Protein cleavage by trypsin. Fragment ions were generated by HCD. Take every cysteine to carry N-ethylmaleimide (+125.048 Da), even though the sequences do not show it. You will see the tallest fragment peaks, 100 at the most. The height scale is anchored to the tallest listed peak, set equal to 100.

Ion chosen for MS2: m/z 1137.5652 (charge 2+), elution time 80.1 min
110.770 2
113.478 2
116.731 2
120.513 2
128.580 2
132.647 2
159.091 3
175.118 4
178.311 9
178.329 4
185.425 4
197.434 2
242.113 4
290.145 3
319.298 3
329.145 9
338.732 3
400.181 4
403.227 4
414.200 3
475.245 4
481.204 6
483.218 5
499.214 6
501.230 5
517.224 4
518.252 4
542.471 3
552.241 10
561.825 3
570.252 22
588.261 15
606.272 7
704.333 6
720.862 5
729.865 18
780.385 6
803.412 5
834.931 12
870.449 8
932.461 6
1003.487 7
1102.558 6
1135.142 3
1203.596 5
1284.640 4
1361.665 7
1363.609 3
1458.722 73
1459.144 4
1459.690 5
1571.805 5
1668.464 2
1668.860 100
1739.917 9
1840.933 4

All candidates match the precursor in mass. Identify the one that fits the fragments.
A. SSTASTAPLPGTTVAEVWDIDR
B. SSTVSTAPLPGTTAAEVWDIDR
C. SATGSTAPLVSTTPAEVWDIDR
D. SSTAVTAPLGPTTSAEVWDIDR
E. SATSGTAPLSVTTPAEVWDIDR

The answer is SSTASTAPLPGTTVAEVWDIDR, option A. Tally of matched b and y ions: 20 for A, 8 for B, 8 for C, 9 for D and 8 for E.

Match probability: 99%
Assignments:
175.118	y1
290.145	y2
403.227	y3
518.252	y4
704.333	y5
803.412	y6
932.461	y7
1003.487	y8
1102.558	y9
1203.596	y10
1361.665	y12
1458.722	y13
729.865	y13++
1571.805	y14
1668.860	y15
834.931	y15++
1739.917	y16
870.449	y16++
1840.933	y17
606.272	b7
501.230	y4-NH3
720.862	y13-H2O++
329.145	b4-H2O
517.224	b6-H2O
588.261	b7-H2O
159.091	imm W